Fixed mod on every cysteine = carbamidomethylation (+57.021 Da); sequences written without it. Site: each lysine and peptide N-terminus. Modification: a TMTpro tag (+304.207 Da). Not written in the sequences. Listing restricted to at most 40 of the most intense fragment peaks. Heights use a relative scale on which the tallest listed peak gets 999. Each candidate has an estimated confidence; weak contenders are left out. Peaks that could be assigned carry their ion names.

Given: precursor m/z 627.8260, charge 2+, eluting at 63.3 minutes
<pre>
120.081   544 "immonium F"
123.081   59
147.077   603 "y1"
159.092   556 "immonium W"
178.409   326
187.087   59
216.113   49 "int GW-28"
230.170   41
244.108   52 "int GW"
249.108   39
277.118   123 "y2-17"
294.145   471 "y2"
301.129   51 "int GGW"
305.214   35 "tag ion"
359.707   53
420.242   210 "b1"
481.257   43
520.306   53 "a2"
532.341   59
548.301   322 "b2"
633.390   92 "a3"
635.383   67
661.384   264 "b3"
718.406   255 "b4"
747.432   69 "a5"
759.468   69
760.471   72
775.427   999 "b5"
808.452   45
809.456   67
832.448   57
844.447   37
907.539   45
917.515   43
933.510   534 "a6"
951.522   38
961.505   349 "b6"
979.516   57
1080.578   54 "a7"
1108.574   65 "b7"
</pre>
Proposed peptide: DQLGGWFQ
ID confidence: almost certain, 99%
Close rivals: none found
Modifications: only the fixed ones; Chemical formula: C52[13C]7H84N12[15N]2O16; Intensity explained: 82%; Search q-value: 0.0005

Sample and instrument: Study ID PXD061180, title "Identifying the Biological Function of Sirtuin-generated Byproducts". The sample was prepared from Homo sapiens. Sample conditions: strain: HCT116; material: cell lysate; extract: soluble fraction after 48-58 °C heat gradient; multiplexed treatments: water control, O-acetyl-ADP-ribose, ADP-ribose, nicotinamide, NAD, AMP (1 mM each). Proteins were subjected to digestion with trypsin. Note that the data were acquired on Orbitrap Fusion Lumos with HCD fragmentation.